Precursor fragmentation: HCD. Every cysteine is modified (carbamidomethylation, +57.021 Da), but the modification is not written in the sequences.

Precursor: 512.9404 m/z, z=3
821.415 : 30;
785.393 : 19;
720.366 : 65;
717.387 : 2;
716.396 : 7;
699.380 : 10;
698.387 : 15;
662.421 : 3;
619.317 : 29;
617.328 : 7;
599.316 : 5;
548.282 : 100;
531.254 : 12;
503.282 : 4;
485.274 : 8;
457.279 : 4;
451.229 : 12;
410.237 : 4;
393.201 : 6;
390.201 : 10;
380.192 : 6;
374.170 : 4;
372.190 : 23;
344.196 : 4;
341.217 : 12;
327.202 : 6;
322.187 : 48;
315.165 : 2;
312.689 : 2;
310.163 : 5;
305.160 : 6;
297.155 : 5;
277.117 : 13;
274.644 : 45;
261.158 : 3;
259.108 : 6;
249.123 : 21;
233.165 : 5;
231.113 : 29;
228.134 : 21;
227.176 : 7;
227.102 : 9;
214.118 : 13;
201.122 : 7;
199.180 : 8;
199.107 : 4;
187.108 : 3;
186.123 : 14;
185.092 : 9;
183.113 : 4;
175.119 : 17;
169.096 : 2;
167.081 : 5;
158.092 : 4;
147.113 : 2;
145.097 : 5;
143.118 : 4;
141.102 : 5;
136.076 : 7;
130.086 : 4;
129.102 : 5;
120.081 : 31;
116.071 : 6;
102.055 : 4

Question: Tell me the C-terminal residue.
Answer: Arginine, symbol R.

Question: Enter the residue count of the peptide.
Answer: Its length is 13 residues.

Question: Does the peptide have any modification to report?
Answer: No, nothing to report.

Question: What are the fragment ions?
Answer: 175.12 = y1 +R, 322.19 = y2 +F, 451.23 = y3 +E, 548.28 = y4 +P, 274.64 = y4++, 619.32 = y5 +A, 310.16 = y5++, 720.37 = y6 +T, 821.42 = y7 +T, 277.12 = b2 +EF, 390.20 = b3 +L, 503.28 = b4 +L, 617.33 = b5 +N, 716.40 = b6 +V, 158.09 = y1-NH3, 305.16 = y2-NH3, 531.25 = y4-NH3, 259.11 = b2-H2O, 372.19 = b3-H2O, 485.27 = b4-H2O, 599.32 = b5-H2O, 698.39 = b6-H2O, 102.06 = a1, 249.12 = a2, 141.10 = int(AP-CO), 169.10 = int(AP), 183.11 = int(VT-H2O), 186.12 = int(NV-CO), 199.11 = int(PE-CO), 199.18 = int(LL-CO), 201.12 = int(VT), 214.12 = int(NV), 227.10 = int(PE), 227.18 = int(LL), 228.13 = int(LN), 233.17 = int(FL-CO), 261.16 = int(FL), 297.16 = int(NVT-H2O), 315.17 = int(NVT), 327.20 = int(LNV), 341.22 = int(LLN), 374.17 = int(PEF), 120.08 = F immonium

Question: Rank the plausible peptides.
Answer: EFLLNVTTAPEFR
Certainty: 0.99

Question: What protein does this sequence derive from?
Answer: Cytochrome b-c1 complex subunit 2, mitochondrial (UQCRC2, P22695), residues 135 to 147.

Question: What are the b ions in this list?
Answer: b2, b3, b4, b5 and b6.